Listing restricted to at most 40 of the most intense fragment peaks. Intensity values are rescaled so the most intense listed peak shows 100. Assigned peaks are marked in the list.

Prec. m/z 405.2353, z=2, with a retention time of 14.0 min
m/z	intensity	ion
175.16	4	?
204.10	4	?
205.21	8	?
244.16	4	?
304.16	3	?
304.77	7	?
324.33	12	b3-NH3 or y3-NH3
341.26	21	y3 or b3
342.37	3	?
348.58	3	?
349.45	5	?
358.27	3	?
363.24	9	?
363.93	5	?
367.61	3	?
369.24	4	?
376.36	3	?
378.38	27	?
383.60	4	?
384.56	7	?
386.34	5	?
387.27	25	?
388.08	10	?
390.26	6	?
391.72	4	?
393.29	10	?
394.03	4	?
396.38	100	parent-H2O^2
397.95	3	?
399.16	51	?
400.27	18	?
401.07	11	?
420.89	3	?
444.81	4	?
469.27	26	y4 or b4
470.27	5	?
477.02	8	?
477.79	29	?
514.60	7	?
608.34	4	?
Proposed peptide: RSPQPPK (very likely, 85%); or none of these (long shot, 15%)
Modified residues: none
Formula: C35H60N12O10
Theoretical neutral mass: 808.4555 Da
Precursor mass error: +0.6 ppm
Share of listed intensity explained: 34%
Bond coverage: 0 of 6
From protein: SEC14-like protein 1 (Sec14l1, A8Y5H7)
Protein's organism: Mus musculus
Observed mass: 808.456 Da
Order not shown by the fragments: R1-K7

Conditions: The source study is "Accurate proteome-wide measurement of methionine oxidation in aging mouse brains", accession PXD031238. The sample analysed here came from Mus musculus. Sample details: strain: C57BL/6; material: brain cortex. Proteins were proteolysed with trypsin. Run on Orbitrap Fusion Lumos, fragmented with CID. MS2 resolution: low (0.5 m/z tolerance).